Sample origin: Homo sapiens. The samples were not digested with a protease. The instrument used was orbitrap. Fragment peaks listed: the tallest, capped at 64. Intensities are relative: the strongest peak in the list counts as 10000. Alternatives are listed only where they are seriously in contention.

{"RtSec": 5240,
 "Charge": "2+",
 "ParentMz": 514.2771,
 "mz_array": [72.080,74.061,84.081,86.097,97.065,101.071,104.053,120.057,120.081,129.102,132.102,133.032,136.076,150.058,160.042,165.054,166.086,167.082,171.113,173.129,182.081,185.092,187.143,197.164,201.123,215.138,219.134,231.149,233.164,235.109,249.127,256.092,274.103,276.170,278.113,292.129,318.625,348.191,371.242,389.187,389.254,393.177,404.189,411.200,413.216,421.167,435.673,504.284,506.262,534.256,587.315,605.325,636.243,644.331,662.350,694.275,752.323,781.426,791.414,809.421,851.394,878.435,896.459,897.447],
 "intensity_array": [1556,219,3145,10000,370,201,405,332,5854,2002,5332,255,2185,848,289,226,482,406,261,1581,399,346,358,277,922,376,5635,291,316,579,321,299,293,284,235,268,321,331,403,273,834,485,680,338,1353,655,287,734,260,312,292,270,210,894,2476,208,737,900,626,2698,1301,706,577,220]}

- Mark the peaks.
  y1 = 132.102, y2 = 219.134, b2 = 276.170, b3 = 389.254, b4 = 504.284, b5 = 605.325, b6 = 662.350, b7 = 809.421, b8 = 896.459, y2-18 = 201.123, y3-18 = 348.191, y5-18 = 506.262, b3-18 = 371.242, b5-18 = 587.315, b6-18 = 644.331, b7-18 = 791.414, b8-18 = 878.435, a7 = 781.426, int(FS) = 235.109, int(DTG-18) = 256.092, int(DTG) = 274.103, int(GFS) = 292.129, int(TGFS) = 393.177, Imm-T = 74.061, Imm-K-17 = 84.081, Imm-L/I = 86.097, Imm-F = 120.081

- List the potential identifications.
  1) KFIDTGFSL (almost certain)

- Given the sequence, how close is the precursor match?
  With a calculated m/z of 514.2766, the error comes to +1.0 ppm.

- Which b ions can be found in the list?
  b2, b3, b4, b5, b6, b7 and b8.

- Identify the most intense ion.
  Assignment for m/z 86.097: Imm-L/I, i.e. the immonium ion of leucine or isoleucine.